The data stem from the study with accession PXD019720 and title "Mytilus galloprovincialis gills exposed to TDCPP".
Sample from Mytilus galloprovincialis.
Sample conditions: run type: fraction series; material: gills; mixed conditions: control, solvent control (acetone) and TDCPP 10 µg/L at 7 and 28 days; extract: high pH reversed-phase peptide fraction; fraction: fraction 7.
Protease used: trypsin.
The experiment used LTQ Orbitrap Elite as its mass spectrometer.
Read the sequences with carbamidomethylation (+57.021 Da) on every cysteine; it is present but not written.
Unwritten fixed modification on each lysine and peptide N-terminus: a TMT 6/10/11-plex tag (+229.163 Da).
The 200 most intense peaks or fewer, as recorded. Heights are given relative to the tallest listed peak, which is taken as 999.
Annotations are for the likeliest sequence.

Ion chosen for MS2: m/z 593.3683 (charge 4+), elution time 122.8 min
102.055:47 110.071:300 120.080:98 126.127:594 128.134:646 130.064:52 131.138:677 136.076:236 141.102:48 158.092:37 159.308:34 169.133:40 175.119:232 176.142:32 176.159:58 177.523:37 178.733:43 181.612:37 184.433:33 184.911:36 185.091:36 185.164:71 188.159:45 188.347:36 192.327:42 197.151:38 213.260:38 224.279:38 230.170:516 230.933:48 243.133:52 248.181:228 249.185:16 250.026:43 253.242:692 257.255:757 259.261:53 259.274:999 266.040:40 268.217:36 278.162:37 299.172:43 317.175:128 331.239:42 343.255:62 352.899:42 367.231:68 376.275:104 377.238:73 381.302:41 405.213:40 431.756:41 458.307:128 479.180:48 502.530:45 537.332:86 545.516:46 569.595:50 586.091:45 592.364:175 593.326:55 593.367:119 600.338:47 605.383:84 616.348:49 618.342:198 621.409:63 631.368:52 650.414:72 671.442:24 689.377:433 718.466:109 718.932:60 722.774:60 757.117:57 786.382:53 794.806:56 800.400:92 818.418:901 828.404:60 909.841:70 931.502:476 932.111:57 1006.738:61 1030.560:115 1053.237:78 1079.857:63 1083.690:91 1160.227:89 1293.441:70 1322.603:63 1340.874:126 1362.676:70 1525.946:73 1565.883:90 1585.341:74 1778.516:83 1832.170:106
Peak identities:
175.119 → y1 +R
458.307 → y4 +GLL
618.342 → y5 +C
689.377 → y6 +A
818.418 → y7 +E
931.502 → y8 +I
1030.560 → y9 +V
621.409 → b5++
1340.874 → b6 +V
158.092 → y1-NH3
800.400 → y7-H2O
593.367 → parent++++
367.231 → int. PAVV
102.055 → immonium E
230.170 → intact tag
126.127 → tag reporter
128.134 → tag reporter
131.138 → tag reporter
Possible identities: {"KKEPAVVIEACGLLR": 0.99}
Modified residues: only the fixed ones
Chemical formula: C98[13C]12H191N24[15N]3O27S
Share of listed intensity explained: 42%
Cleavages seen: 8 of 14
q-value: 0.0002
Protein: Armadillo repeat-containing protein 6 (MGAL_10B009635, A0A8B6HU75)
Position in protein: 205-219
Species: Mytilus galloprovincialis
Neutral mass: 2369.444 Da